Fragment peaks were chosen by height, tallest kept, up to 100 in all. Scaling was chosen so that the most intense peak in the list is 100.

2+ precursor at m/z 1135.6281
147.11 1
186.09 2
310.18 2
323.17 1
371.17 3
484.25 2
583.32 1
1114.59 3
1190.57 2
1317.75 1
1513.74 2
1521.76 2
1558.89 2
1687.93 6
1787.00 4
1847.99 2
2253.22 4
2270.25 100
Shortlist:
1. GQNALVELQTQRPVALELYK, 0.90
Molecular formula: C101H168N28O31 | Matched intensity: 90% | Neutral mass: 2269.242 Da
Explained peaks: 147.11 is y1; 310.18 is y2; 1317.75 is y11; 1558.89 is y13; 1687.93 is y14; 1787.00 is y15; 186.09 is b2; 371.17 is b4; 484.25 is b5; 583.32 is b6; 1847.99 is b17; 2270.25 is p

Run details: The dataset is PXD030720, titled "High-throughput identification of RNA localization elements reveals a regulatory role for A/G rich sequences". The sample under study is from Mus musculus. The sample: material: RNA pull-down eluate from differentiated neuronal cell lysate; extract: desthiobiotinylated RNA affinity purification. Proteolysis was carried out with trypsin. The mass spectrometer was Q Exactive HF. Fragment peaks have been charge-reduced to 1+ wherever their charge could be determined.